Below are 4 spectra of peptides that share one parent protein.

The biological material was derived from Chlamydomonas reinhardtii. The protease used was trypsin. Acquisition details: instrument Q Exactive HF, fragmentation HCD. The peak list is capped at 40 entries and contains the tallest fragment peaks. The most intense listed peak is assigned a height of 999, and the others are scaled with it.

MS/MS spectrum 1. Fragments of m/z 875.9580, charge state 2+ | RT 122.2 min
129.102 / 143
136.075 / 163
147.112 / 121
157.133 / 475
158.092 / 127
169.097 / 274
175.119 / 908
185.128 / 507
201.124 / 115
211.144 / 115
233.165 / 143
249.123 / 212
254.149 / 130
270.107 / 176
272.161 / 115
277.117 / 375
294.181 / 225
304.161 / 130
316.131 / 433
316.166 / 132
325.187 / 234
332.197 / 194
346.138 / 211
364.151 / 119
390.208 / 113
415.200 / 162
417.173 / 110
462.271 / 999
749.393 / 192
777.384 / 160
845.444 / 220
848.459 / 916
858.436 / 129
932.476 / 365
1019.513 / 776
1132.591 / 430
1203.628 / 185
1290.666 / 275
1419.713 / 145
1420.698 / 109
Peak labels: 175.119 y1; 304.161 y2; 845.444 y8; 932.476 y9; 1019.513 y10; 1132.591 y11; 1203.628 y12; 1290.666 y13; 1419.713 y14; 185.128 b2; 332.197 b3; 158.092 y1-NH3; 157.133 a2; 201.124 internal LS; 249.123 internal FE-CO; 254.149 internal SAL-H2O; 272.161 internal SAL; 277.117 internal FE; 346.138 internal SSGN; 364.151 internal FES
Putative IDs:
1) ALFESALSSGNASLVER [99%]

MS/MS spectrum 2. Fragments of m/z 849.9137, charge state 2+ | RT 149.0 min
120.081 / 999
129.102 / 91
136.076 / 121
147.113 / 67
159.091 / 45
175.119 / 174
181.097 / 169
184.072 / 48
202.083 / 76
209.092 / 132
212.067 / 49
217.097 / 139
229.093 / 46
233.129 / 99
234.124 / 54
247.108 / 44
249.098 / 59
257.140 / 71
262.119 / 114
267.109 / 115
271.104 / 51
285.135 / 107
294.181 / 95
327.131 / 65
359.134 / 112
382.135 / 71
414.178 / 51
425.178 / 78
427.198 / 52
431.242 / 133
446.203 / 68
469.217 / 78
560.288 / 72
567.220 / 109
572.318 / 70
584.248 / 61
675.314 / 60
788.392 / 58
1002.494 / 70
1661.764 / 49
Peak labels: 147.113 y1; 294.181 y2; 431.242 y3; 560.288 y4; 675.314 y5; 788.392 y6; 1002.494 y8; 209.092 b2; 584.248 b5; 129.102 y1-H2O; 567.220 b5-NH3; 181.097 a2; 229.093 internal NN; 234.124 internal FN-CO; 249.098 internal EH-H2O; 257.140 internal HF-CO; 262.119 internal FN; 267.109 internal EH; 285.135 internal HF; 382.135 internal DEH; 414.178 internal EHF; 120.081 Imm-F
Putative IDs:
1) [Gln->pyro-Glu]-QPFNNIDVLDEHFK [99%]

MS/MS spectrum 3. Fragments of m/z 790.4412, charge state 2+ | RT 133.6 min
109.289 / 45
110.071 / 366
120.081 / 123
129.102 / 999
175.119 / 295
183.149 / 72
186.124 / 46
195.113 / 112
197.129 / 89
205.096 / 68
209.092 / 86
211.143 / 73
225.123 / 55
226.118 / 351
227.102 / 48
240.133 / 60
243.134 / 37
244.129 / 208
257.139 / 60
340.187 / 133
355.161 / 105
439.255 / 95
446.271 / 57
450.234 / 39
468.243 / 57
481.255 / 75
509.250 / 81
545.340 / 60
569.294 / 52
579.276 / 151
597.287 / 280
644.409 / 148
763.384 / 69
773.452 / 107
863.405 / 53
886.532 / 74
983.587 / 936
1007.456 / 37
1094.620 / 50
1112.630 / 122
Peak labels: 175.119 y1; 446.271 y4; 545.340 y5; 644.409 y6; 773.452 y7; 886.532 y8; 983.587 y9; 1112.630 y10; 225.123 b2; 468.243 b4; 597.287 b5; 1094.620 y10-H2O; 450.234 b4-H2O; 579.276 b5-H2O; 197.129 a2; 569.294 a5; 183.149 internal PL-CO; 209.092 internal EP-H2O; 211.143 internal PL; 227.102 internal EP; 243.134 internal LE; 244.129 internal DK; 340.187 internal EPL; 439.255 internal PLEV
Putative IDs:
1) [Gln->pyro-Glu]-QLDKEPLEVVTAVR [99%]

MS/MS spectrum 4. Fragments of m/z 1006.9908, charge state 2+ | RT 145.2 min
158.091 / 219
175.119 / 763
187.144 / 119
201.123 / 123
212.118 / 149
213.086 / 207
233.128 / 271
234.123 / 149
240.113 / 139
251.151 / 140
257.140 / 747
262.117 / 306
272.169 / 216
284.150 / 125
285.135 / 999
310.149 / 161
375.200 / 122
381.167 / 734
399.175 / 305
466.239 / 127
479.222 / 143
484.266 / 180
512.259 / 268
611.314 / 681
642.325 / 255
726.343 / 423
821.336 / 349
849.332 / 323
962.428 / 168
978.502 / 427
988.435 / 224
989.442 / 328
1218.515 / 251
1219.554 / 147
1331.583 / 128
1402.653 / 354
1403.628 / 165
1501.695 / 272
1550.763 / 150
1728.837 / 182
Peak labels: 175.119 y1; 611.314 y5; 726.343 y6; 988.435 y8; 1218.515 y10; 1501.695 y13; 1728.837 y15; 285.135 b2; 399.175 b3; 512.259 b4; 1402.653 b12; 158.091 y1-NH3; 381.167 b3-H2O; 257.140 a2; 484.266 a4; 234.123 internal FN-CO; 262.117 internal FN; 375.200 internal FNL
Putative IDs:
1) HFNLVAITEFDDATYTR [99%]

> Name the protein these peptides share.
Dynein axonemal heavy chain 7 (CHLRE_05g244250v5, A0A2K3DSC5).